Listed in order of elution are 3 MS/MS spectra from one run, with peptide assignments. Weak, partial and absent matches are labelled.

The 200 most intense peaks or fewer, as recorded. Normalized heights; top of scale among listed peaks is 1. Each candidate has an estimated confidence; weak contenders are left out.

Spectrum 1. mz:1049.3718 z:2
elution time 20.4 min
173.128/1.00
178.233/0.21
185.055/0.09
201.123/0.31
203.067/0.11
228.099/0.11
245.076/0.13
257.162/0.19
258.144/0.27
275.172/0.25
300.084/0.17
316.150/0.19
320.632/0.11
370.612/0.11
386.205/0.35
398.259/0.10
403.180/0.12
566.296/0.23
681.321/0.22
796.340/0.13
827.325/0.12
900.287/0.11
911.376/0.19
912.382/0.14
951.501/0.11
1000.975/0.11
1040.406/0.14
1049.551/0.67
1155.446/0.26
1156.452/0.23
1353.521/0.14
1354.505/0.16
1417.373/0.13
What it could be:
1) SLDSDES(ph)EDEDDDYQQK 95%
Peaks accounted for: 173.128: a2+; 185.055: int. DS-H2O; 201.123: b2+; 203.067: int. DS; 245.076: int. DE; 257.162: y2-H2O+; 258.144: y2-NH3+; 275.172: y2+; 316.150: b3+; 386.205: y3-NH3+; 403.180: b4+; 566.296: y4+; 681.321: y5+; 796.340: y6+; 911.376: y7+; 912.382: y7+ isotope; 1040.406: y8+; 1155.446: y9+; 1156.452: y9+ isotope; 1353.521: y11-H3PO4+

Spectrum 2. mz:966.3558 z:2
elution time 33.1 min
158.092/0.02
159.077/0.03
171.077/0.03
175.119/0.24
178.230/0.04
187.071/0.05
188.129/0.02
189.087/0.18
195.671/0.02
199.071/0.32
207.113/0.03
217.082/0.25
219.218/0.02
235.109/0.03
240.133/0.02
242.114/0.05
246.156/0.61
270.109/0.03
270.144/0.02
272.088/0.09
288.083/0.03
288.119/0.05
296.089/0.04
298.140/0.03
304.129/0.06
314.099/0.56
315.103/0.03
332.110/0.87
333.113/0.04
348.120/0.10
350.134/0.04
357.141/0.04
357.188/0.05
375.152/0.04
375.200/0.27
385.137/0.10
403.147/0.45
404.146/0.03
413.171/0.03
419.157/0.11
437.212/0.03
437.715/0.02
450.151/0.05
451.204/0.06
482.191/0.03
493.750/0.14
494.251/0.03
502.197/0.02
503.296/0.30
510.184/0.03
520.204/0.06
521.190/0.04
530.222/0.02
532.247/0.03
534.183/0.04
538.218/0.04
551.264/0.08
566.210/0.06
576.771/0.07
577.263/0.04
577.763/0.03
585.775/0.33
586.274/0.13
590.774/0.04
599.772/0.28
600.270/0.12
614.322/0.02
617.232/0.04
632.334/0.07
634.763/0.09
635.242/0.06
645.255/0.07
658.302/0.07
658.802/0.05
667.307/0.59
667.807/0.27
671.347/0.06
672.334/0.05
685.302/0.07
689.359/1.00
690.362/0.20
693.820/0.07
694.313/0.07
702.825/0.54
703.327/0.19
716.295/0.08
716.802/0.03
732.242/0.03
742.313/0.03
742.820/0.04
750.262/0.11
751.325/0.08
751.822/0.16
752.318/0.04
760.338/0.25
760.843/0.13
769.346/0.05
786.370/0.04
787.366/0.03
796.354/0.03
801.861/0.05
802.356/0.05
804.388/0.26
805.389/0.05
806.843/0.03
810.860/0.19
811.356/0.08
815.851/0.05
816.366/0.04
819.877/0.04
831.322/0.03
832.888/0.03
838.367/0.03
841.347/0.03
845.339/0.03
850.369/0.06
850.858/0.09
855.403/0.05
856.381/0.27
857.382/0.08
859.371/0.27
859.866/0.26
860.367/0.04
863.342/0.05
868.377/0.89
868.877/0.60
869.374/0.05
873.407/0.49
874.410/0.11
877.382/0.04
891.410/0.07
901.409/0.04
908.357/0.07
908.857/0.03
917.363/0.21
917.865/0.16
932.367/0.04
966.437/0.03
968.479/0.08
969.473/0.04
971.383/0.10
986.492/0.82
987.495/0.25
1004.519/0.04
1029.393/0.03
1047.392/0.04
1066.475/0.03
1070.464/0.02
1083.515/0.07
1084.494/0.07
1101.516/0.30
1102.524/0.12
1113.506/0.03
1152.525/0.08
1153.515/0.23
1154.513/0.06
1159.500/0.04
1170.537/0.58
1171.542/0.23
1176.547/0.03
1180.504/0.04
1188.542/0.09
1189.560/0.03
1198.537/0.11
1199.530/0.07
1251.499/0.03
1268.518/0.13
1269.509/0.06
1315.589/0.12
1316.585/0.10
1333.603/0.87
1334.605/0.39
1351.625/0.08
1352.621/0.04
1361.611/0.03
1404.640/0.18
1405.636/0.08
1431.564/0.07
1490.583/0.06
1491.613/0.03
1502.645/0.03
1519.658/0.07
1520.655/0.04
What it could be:
1) DTDAYS(ph)DLS(ph)DGEKEAR 99%
Peaks accounted for: 158.092: y1-NH3+; 159.077: int. DA-CO; 175.119: y1+; 187.071: int. DA; 189.087: a2+; 199.071: b2-H2O+; 207.113: int. AY-CO; 217.082: b2+; 235.109: int. AY; 246.156: y2+; 270.109: int. TDA-H2O; 288.119: int. TDA; 314.099: b3-H2O+; 315.103: b3-H2O+ isotope; 332.110: b3+; 333.113: b3+ isotope; 350.134: int. DAY; 357.188: y3-H2O+; 375.152: a4+; 375.200: y3+; 385.137: b4-H2O+; 403.147: b4+; 404.146: b4+ isotope; 437.212: y8-H3PO4++; 437.715: y8-H3PO4++ isotope; 493.750: y9-H3PO4++; 494.251: y9-H3PO4++ isotope; 503.296: y4+; 538.218: a5+; 551.264: y10-H3PO4++; 566.210: b5+; 614.322: y5-H2O+; 632.334: y5+; 634.763: y11-H3PO4++; 671.347: y6-H2O+; 672.334: y6-NH3+; 689.359: y6+; 690.362: y6+ isotope; 716.295: y12-H3PO4++; 716.802: y12-H3PO4++ isotope; 750.262: b7-H3PO4+; 786.370: y7-H2O+; 787.366: y7-H2O+ isotope; 804.388: y7+; 805.389: y7+ isotope; 863.342: b8-H3PO4+; 873.407: y8-H3PO4+; 874.410: y8-H3PO4+ isotope; 917.363: parent-H3PO4++; 917.865: parent-H3PO4++ isotope; 971.383: y8+; 986.492: y9-H3PO4+; 987.495: y9-H3PO4+ isotope; 1101.516: y10-H3PO4+; 1102.524: y10-H3PO4+ isotope; 1268.518: y11-H3PO4+

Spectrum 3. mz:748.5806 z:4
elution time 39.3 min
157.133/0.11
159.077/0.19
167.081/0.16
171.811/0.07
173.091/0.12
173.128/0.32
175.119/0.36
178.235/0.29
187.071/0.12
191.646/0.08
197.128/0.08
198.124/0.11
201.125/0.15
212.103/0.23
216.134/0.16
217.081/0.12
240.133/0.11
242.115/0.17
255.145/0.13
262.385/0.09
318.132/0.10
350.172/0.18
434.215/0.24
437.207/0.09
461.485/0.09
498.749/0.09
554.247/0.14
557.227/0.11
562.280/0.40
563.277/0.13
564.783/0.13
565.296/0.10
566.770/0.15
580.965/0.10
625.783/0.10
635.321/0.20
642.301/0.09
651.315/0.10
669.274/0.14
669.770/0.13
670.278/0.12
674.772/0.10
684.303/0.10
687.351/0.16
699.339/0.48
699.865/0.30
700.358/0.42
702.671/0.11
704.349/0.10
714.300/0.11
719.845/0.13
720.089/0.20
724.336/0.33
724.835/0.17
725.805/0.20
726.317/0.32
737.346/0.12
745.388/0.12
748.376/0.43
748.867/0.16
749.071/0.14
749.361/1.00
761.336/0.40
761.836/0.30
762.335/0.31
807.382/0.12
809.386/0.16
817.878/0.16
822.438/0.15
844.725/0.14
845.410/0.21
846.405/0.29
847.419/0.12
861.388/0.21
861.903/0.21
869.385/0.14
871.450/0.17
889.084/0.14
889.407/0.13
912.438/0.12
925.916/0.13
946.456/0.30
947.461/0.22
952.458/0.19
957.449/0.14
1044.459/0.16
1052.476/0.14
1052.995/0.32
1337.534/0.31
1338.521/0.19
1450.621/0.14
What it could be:
1) GTADETSKS(ph)GKQSIAIDDC(cam)TFHQC(cam)VR 55%
2) GTADETS(ph)KSGKQSIAIDDC(cam)TFHQC(cam)VR 25%
3) GTADET(ph)SKSGKQSIAIDDC(cam)TFHQC(cam)VR 15%
The fragments leave the site open.
Peaks accounted for, assuming the first: 159.077: b2+; 175.119: y1+; 212.103: b3-H2O+; 318.132: int. ETS; 350.172: y5++; 434.215: y3+; 554.247: y8++; 557.227: b6-H2O+; 562.280: y4+; 669.274: y10++; 669.770: y10++ isotope; 670.278: y10++ 2nd isotope; 699.339: y5+; 725.805: y11++; 761.336: y12++; 761.836: y12++ isotope; 762.335: y12++ 2nd isotope; 817.878: y13++; 846.405: y6+; 861.388: y14++; 1052.476: y18-H3PO4++; 1337.534: y10+; 1450.621: y11+

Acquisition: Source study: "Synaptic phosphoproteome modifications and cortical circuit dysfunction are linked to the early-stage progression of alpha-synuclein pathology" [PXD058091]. The sample is from Mus musculus. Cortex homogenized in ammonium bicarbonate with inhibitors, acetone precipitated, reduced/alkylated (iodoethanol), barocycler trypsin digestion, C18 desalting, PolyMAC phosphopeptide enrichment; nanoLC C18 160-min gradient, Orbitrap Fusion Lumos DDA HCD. Recorded for this sample: strain: C57; material: sensorimotor cortex homogenate; treatment: monomeric alpha-synuclein (control); time: 3 months post-injection; extract: phosphopeptide enrichment (PolyMAC). Cleavage enzyme: trypsin. Instrument used: Orbitrap Fusion Lumos. Fragmentation used: HCD.